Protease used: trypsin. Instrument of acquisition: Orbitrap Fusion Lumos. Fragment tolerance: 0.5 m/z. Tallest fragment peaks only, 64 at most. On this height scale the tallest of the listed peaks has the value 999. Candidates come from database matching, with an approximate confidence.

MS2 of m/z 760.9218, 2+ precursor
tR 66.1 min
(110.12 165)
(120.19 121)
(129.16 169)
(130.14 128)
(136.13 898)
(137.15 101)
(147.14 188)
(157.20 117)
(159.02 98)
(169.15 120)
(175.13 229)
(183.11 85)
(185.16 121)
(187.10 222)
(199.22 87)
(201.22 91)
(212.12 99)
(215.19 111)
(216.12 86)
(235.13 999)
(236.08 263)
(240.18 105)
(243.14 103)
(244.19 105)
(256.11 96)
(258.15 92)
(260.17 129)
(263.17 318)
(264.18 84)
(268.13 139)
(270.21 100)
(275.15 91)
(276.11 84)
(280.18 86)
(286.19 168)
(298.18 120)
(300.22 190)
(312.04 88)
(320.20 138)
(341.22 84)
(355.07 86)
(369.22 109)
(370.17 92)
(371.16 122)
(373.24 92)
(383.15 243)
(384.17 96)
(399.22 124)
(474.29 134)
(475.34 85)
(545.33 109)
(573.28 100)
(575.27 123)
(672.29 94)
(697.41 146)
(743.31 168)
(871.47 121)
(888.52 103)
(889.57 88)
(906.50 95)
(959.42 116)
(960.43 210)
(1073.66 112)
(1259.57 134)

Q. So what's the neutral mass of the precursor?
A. Taking the proton mass 1.00728 off the m/z and then multiplying by 2 gives 1519.829 Da.

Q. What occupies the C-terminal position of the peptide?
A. Lysine, written K.

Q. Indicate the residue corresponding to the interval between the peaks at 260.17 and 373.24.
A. It works out to 113.07, which fits leucine or isoleucine (L/I) (residue mass 113.08).

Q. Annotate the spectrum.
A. y1+ (147.14); y2+ (260.17); y3+ (373.24); y4+ (474.29); y5+ (545.33); y8+ (888.52); b2+ (263.17); b3+ (320.20); y1-H2O+ (129.16); y8-NH3+ (871.47); a2+ (235.13); b9-NH3+ or y9+ (959.42)

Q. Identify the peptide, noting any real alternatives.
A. YVGELAQNTATLLK 0.99